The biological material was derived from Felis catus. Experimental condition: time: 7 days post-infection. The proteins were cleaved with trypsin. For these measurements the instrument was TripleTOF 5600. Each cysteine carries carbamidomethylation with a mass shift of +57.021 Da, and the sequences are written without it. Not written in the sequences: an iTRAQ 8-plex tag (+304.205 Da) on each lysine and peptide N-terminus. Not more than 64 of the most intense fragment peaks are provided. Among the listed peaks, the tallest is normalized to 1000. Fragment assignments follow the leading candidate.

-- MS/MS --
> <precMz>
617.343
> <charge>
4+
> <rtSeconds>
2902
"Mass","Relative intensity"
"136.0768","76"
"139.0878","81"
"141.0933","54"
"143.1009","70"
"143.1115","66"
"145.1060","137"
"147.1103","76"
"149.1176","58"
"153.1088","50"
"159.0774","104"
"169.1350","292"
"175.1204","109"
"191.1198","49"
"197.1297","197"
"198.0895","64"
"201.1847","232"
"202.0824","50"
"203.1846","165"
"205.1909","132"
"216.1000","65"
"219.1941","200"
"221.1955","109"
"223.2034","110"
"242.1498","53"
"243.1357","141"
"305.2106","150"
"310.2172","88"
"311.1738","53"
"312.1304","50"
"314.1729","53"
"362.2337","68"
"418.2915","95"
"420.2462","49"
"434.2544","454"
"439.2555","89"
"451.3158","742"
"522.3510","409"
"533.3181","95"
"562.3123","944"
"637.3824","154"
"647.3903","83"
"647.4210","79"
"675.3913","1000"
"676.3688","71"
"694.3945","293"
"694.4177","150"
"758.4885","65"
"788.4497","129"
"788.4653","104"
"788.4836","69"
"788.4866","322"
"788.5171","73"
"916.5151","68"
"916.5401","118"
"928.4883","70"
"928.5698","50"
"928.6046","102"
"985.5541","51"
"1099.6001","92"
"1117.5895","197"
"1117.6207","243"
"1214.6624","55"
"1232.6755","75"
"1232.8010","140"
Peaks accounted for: 451.3158 = y1, 522.3510 = y2, 434.2544 = b1, 562.3123 = b2, 675.3913 = b3, 788.4836 = b4, 916.5401 = b5, 1117.6207 = b7, 1214.6624 = b8, 985.5541 = b6-H2O, 1099.6001 = b7-H2O, 647.3903 = a3, 169.1350 = internal PV-CO, 197.1297 = internal PV, 202.0824 = internal SN, 242.1498 = internal QL, 243.1357 = internal LE, 314.1729 = internal LEA, 439.2555 = internal PVLE, 305.2106 = tag ion
Best hit: EQLLQSNPVLEAFGNAK
Reliability: 90%
Mods: only the fixed ones | Chemical formula: C96[13C]14H180N28[15N]2O33 | Cleavages seen: 9 of 16 | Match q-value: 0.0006 | Residues whose order the peaks leave open: S6-N7, V9-N15